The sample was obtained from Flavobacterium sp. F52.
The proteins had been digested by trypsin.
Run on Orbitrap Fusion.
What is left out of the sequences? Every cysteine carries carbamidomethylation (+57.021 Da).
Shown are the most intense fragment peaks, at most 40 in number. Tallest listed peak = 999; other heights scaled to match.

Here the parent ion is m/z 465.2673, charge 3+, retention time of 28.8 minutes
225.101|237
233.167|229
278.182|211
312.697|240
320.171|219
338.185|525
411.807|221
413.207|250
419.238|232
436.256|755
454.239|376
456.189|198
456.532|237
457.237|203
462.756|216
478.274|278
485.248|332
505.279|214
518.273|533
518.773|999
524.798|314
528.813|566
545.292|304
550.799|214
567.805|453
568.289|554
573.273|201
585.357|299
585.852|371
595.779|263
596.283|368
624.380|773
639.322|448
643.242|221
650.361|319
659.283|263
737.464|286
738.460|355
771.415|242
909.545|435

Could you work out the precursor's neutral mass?
1392.780 Da, i.e. (m/z − 1.00728) × 3.

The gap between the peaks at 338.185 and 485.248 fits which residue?
Gap 147.063: phenylalanine (F), residue mass 147.068.

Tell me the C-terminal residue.
Lysine (K)

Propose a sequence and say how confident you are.
SHLFTALHQVLK, 0.99

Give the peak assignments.
225.101: b(2)
312.697: y(5)²⁺
320.171: b(3)-H2O
338.185: b(3)
436.256: y(11)³⁺
454.239: b(8)²⁺
478.274: internal-LHQV
485.248: b(4)
518.273: b(9)²⁺
528.813: y(9)²⁺
567.805: b(10)²⁺
568.289: b(5)-H2O
585.357: y(10)²⁺
624.380: y(5)
639.322: b(6)-H2O
737.464: y(6)
909.545: y(8)